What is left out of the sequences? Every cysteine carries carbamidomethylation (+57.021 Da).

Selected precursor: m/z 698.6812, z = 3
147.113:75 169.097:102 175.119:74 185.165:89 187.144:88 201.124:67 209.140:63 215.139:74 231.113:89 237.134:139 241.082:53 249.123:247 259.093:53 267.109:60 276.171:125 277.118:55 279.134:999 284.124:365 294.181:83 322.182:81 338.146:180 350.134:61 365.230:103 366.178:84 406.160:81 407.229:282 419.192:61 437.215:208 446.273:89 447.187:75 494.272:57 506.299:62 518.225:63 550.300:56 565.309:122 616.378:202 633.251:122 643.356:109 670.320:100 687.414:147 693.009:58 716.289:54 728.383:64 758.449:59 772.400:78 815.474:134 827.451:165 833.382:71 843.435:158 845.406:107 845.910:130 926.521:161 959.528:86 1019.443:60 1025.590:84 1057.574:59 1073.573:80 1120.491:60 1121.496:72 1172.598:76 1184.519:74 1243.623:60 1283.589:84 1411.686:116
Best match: EFKPADYADTIAEHVKPY
How sure: 0.99
PTMs: none
Formula: C97H140N22O30
Precursor mass error: +5.3 ppm
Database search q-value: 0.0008
From protein: F420-non-reducing hydrogenase subunit A (mvhA, Q50783)
Organism: Methanothermobacter thermautotrophicus
Observed mass: 2093.022 Da
Cleavage: one end was not made by the enzyme
Order taken from the database: E1-F2, P4-Y7, T10-I11, P17-Y18
Matched peaks:
249.123	a2
277.118	b2
279.134	y2
284.124	int PAD
322.182	y5++
338.146	int AEH
350.134	int ADY
365.230	int HVK
366.178	int EHV
407.229	y3
437.215	int AEHV
447.187	int PADY
494.272	int EHVK
506.299	y4
518.225	int PADYA
633.251	int PADYAD
643.356	y5
670.320	b6-H2O
693.009	p-NH3+++
772.400	y6
833.382	b7-H2O
843.435	y7
845.406	y15++
845.910	y15++ isotope
1019.443	b9-H2O
1057.574	y9
1120.491	b10-H2O
1121.496	b10-H2O isotope
1172.598	y10
1243.623	y11

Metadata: The sample: organism: SEM1b microbial consortium (Ruminiclostridium thermocellum, Coprothermobacter proteolyticus, Methanothermobacter thermautotrophicus and others); material: cells from culture; medium: spruce cellulose medium; time: 38 h. Proteins were digested with trypsin. Setup: Q Exactive, HCD.